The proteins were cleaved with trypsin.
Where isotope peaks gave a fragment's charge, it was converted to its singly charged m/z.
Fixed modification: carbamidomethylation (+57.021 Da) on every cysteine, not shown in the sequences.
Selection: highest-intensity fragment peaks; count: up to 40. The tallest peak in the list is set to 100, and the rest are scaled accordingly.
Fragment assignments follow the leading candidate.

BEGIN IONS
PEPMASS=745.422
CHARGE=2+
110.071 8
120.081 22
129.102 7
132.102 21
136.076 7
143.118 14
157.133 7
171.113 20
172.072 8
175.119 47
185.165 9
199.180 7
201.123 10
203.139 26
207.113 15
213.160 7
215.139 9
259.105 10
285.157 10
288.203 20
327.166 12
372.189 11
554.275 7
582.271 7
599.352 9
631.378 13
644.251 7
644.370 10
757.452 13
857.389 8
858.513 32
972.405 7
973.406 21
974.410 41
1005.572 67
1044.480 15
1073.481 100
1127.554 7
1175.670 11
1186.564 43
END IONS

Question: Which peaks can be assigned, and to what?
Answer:
| m/z | ion |
|---|---|
| 175.119 | y1 +R |
| 644.370 | y5 |
| 757.452 | y6 +L |
| 858.513 | y7 +T |
| 1005.572 | y8 +F |
| 1175.670 | y10 +GL |
| 201.123 | b2 +LS |
| 372.189 | b4 +NG |
| 259.105 | internal SNG |
| 285.157 | internal NGL |
| 120.081 | F immonium |

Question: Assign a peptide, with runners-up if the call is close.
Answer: LSNGLFTLQLIDR [confident, 99%]